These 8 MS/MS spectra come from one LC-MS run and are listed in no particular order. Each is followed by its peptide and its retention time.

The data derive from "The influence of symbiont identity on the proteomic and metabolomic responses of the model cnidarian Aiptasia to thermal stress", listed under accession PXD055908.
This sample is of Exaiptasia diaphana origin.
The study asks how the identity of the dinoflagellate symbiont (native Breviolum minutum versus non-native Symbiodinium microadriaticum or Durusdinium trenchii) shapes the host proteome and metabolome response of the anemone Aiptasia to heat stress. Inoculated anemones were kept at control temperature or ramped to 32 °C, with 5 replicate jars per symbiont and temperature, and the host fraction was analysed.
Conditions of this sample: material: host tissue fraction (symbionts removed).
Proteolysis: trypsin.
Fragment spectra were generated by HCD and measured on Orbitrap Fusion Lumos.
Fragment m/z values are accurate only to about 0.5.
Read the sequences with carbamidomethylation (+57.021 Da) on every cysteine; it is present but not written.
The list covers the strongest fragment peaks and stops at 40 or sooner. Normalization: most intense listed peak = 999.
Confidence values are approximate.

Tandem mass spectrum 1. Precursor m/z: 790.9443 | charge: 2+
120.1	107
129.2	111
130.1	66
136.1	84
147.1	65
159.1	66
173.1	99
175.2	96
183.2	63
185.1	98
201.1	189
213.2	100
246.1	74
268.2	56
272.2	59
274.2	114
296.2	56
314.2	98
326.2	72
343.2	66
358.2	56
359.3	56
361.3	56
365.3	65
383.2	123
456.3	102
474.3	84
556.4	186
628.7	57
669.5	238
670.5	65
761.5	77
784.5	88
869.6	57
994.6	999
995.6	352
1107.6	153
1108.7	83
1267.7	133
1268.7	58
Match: SLICLPLDLPGVQR
Conf.: firm, 99%
Fragment assignments: 175.2 (y1) | 556.4 (y5) | 669.5 (y6) | 784.5 (y7) | 994.6 (y9) | 1107.6 (y10) | 1267.7 (y11) | 201.1 (b2) | 314.2 (b3) | 474.3 (b4) | 183.2 (b2-H2O) | 296.2 (b3-H2O) | 456.3 (b4-H2O) | 173.1 (a2) | 670.5 (y6 iso1) | 995.6 (y9 iso1) | 1108.7 (y10 iso1) | 1268.7 (y11 iso1)
Retention time: 68.7 min

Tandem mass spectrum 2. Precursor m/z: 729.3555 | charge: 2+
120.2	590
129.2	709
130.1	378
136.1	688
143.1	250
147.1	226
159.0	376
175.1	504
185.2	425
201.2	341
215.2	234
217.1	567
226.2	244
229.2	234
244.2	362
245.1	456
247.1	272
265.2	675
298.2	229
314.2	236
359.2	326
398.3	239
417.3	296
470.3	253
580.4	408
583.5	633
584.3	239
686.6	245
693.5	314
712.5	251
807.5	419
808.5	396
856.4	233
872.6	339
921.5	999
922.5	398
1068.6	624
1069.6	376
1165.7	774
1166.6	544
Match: EYPFNNLYLER
Conf.: firm, 99%
Fragment assignments: 175.1 (y1) | 417.3 (y3) | 580.4 (y4) | 693.5 (y5) | 807.5 (y6) | 921.5 (y7) | 1068.6 (y8) | 1165.7 (y9) | 583.5 (y9^2) | 265.2 (a2) | 120.2 (F immonium) | 136.1 (Y immonium) | 922.5 (y7 iso1) | 1069.6 (y8 iso1) | 1166.6 (y9 iso1)
Retention time: 57.0 min

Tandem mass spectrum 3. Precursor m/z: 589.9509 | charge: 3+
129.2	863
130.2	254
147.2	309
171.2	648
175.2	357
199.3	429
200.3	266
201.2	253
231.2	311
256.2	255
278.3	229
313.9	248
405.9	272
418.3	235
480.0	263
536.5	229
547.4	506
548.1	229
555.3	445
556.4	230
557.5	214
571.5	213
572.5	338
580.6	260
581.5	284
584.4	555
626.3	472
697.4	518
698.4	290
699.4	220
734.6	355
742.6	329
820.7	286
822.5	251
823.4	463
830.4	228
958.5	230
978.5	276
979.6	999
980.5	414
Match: KHEAFETDLAAHQDR
Conf.: firm, 99%
Fragment assignments: 175.2 (y1) | 418.3 (y3) | 555.3 (y4) | 278.3 (y4^2) | 626.3 (y5) | 313.9 (y5^2) | 697.4 (y6) | 405.9 (y7^2) | 820.7 (y14^2) | 547.4 (y14^3) | 958.5 (b8) | 480.0 (b8^2) | 536.5 (b9^2) | 584.4 (precursor-H2O^3) | 698.4 (y6 iso1)
Retention time: 16.3 min

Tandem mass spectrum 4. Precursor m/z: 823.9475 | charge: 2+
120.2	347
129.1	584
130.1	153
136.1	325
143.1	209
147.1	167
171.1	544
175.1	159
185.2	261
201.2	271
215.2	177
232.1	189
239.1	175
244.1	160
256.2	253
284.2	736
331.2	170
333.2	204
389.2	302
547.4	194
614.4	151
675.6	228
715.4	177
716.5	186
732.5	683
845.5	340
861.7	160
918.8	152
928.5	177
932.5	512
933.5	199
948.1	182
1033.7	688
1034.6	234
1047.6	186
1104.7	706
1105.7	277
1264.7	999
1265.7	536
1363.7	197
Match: VALVCATSLGQTLTGR
Conf.: firm, 99%
Fragment assignments: 175.1 (y1) | 232.1 (y2) | 333.2 (y3) | 547.4 (y5) | 675.6 (y6) | 732.5 (y7) | 845.5 (y8) | 932.5 (y9) | 1033.7 (y10) | 1104.7 (y11) | 1264.7 (y12) | 1363.7 (y13) | 171.1 (b2) | 284.2 (b3) | 614.4 (b6) | 715.4 (b7) | 215.2 (y2-NH3) | 143.1 (a2) | 256.2 (a3) | 933.5 (y9 iso1) | 1034.6 (y10 iso1) | 1105.7 (y11 iso1) | 1265.7 (y12 iso1)
Retention time: 55.7 min

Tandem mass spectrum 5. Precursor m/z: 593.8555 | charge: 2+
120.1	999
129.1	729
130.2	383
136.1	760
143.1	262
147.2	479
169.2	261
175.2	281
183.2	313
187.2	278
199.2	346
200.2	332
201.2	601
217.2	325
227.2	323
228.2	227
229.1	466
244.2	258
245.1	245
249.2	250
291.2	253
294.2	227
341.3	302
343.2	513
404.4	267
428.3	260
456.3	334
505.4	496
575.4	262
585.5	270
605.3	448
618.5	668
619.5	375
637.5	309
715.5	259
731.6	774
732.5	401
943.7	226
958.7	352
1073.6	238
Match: LDNLLITLGSK
Conf.: firm, 99%
Fragment assignments: 147.2 (y1) | 291.2 (y3) | 404.4 (y4) | 505.4 (y5) | 618.5 (y6) | 731.6 (y7) | 958.7 (y9) | 1073.6 (y10) | 229.1 (b2) | 343.2 (b3) | 456.3 (b4) | 129.1 (y1-H2O) | 201.2 (a2) | 428.3 (a4) | 732.5 (y7 iso1)
Retention time: 57.4 min

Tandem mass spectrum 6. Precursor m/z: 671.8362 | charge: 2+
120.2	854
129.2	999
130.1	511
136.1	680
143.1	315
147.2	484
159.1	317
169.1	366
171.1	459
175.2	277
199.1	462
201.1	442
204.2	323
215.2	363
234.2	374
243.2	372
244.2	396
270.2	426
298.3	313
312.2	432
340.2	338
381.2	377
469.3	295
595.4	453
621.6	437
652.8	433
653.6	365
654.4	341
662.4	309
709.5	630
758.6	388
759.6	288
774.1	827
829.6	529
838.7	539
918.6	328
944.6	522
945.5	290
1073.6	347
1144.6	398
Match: TPAEWTYLFSK
Conf.: firm, 99%
Fragment assignments: 147.2 (y1) | 234.2 (y2) | 381.2 (y3) | 758.6 (y6) | 944.6 (y7) | 1073.6 (y8) | 1144.6 (y9) | 621.6 (y10^2) | 199.1 (b2) | 270.2 (b3) | 129.2 (y1-H2O) | 171.1 (a2) | 120.2 (F immonium) | 136.1 (Y immonium) | 159.1 (W immonium) | 945.5 (y7 iso1)
Retention time: 61.2 min

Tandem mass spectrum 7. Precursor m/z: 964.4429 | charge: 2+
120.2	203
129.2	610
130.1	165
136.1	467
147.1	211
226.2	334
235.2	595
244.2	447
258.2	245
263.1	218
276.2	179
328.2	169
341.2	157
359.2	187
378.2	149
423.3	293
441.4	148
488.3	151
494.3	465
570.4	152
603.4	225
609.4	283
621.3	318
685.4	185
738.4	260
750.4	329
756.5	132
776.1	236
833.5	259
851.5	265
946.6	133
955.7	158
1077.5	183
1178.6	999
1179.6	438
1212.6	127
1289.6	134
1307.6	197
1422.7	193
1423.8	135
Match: YVDKDEPTEIEDAFEK
Conf.: firm, 99%
Fragment assignments: 147.1 (y1) | 276.2 (y2) | 423.3 (y3) | 494.3 (y4) | 609.4 (y5) | 738.4 (y6) | 851.5 (y7) | 1178.6 (y10) | 1307.6 (y11) | 1422.7 (y12) | 776.1 (y13^2) | 263.1 (b2) | 378.2 (b3) | 621.3 (b5) | 750.4 (b6) | 1077.5 (b9) | 129.2 (y1-H2O) | 258.2 (y2-H2O) | 1289.6 (y11-H2O) | 488.3 (b4-H2O) | 603.4 (b5-H2O) | 235.2 (a2) | 833.5 (y14^2 or y7-H2O) | 955.7 (precursor-H2O^2) | 120.2 (F immonium) | 1179.6 (y10 iso1) | 1423.8 (y12 iso1)
Retention time: 44.9 min

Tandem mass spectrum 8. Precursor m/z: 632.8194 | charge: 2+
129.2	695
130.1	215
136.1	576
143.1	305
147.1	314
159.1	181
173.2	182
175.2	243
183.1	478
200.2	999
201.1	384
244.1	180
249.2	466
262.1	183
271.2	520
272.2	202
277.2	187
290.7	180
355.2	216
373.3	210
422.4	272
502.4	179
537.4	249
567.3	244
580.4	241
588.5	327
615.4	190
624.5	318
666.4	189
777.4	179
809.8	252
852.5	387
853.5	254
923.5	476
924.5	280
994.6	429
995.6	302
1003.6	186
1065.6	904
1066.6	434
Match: AQAAAWEDKFK
Conf.: firm, 99%
Fragment assignments: 147.1 (y1) | 422.4 (y3) | 537.4 (y4) | 666.4 (y5) | 852.5 (y6) | 923.5 (y7) | 994.6 (y8) | 1065.6 (y9) | 200.2 (b2) | 271.2 (b3) | 129.2 (y1-H2O) | 277.2 (y2-NH3) | 183.1 (b2-NH3) | 159.1 (W immonium) | 853.5 (y6 iso1) | 924.5 (y7 iso1) | 995.6 (y8 iso1) | 1066.6 (y9 iso1)
Retention time: 27.0 min